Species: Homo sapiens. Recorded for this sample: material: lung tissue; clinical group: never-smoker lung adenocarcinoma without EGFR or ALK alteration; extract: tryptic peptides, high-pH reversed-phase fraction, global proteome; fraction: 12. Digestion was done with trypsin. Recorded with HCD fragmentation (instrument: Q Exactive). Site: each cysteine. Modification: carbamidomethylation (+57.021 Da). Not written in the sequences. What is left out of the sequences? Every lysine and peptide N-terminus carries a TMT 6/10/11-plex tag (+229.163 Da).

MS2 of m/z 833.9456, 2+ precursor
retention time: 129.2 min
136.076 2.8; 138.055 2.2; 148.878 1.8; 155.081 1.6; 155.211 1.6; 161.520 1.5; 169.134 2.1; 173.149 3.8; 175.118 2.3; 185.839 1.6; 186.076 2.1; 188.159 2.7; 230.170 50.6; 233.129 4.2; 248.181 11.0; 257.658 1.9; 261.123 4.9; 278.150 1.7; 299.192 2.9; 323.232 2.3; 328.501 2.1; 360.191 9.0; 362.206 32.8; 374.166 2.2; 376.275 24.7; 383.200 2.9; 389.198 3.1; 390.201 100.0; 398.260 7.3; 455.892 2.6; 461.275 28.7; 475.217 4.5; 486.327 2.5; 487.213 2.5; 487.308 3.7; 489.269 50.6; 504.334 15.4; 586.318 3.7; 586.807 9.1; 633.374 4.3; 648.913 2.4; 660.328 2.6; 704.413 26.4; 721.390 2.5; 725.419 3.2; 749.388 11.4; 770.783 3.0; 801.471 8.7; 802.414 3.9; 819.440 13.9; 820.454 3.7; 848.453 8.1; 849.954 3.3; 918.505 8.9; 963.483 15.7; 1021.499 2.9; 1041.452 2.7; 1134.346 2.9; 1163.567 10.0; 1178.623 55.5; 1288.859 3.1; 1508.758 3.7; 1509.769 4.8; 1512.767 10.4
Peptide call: CVPYVDAEQK
Estimated confidence: 0.99
PTMs: only the fixed ones
Theoretical neutral mass: 1665.8802 Da
Bond coverage: 9 of 9
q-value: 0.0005
Precursor neutral mass: 1665.877 Da
Residues whose order the peaks leave open: none
Marked peaks: y1 (376.275), y2 (504.334), y3 (633.374), y4 (704.413), y5 (819.440), y6 (918.505), y8 (1178.623), b1 (390.201), b2 (489.269), b3 (586.318), b4 (749.388), b5 (848.453), b6 (963.483), b8 (1163.567), y2-H2O (486.327), y2-NH3 (487.308), y5-NH3 (802.414), a1 (362.206), a2 (461.275), a4 (721.390), a5 (820.454), internal PY-CO (233.129), internal PY (261.123), internal VPY (360.191), internal PYVD (475.217), Y immonium (136.076), cleaved tag (230.170)